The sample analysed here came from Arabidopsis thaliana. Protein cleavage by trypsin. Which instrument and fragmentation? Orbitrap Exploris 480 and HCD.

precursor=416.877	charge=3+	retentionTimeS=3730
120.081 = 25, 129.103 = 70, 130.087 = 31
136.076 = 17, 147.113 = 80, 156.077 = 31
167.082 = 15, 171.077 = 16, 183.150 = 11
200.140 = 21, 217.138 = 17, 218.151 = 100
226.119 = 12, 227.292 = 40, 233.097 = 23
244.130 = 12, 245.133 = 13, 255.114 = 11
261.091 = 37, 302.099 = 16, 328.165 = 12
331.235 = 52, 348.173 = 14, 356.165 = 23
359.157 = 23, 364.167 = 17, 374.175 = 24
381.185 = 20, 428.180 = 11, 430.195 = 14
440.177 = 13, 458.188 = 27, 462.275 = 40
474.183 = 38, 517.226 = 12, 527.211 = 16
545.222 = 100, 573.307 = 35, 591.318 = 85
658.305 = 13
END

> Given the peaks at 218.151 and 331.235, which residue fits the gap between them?
Subtraction gives 113.084, which matches the residue mass of leucine or isoleucine (L/I) (113.084).

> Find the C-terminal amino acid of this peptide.
That is lysine (K).

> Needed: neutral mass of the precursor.
That works out to 1247.609 Da: (m/z − 1.00728) × 3.

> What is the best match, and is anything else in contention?
DKDDAIEMLAK [0.99]

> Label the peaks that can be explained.
129.10 y1-H2O, 130.09 y1-NH3, 147.11 y1, 171.08 b3-H2O(2+), 200.14 y2-H2O, 217.14 int(ML-CO), 218.15 y2, 226.12 b2-H2O, 233.10 int(EM-CO), 244.13 b2, 245.13 int(ML), 261.09 int(EM), 302.10 int(DDA), 331.24 y3, 356.17 int(IEM-H2O), 359.16 b3, 374.18 int(IEM), 430.20 int(KDDA), 462.28 y4, 474.18 b4, 517.23 a5, 527.21 b5-H2O, 545.22 b5, 573.31 y5-H2O, 591.32 y5, 658.31 b6

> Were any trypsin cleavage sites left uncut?
1: after K2.

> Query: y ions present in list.
y1, y2, y3, y4 and y5.